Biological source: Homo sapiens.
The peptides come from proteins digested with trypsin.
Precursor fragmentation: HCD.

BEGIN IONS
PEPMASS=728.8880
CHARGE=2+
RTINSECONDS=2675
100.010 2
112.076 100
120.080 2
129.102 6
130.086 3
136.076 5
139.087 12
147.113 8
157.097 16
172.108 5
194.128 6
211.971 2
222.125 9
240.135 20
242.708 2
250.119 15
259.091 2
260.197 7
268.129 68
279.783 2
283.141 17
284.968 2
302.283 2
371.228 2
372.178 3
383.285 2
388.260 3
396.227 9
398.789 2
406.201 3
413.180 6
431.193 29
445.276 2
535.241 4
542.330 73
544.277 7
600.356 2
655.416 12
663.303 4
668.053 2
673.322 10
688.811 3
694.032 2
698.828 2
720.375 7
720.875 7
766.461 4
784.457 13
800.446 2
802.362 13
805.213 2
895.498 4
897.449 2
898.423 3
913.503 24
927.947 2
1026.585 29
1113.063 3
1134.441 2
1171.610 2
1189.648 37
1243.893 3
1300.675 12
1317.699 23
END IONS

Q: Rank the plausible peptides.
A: (ac)-PQYLEELPGQLK
Chance of being right: 99%

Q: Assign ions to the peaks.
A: 112.076 a1 | 129.102 y1-H2O | 130.086 y1-NH3 | 136.076 imm Y | 147.113 y1 | 240.135 a2 | 250.119 b2-H2O | 259.091 EE internal | 260.197 y2 | 268.129 b2 | 283.141 PGQ internal | 371.228 y3-NH3 | 372.178 LEE internal | 388.260 y3 | 396.227 LPGQ internal | 406.201 YLE internal | 413.180 b3-H2O | 431.193 b3 | 445.276 y4 | 535.241 YLEE internal | 542.330 y5 | 544.277 b4 | 655.416 y6 | 673.322 b5 | 720.375 parent-NH3^2 | 720.875 parent-NH3^2 M+1 | 784.457 y7 | 802.362 b6 | 895.498 y8-H2O | 898.423 b7-NH3 | 913.503 y8 | 1026.585 y9 | 1189.648 y10 | 1300.675 y11-NH3 | 1317.699 y11

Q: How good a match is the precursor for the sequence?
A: The calculated m/z comes out at 728.8877, for an error of +0.3 ppm.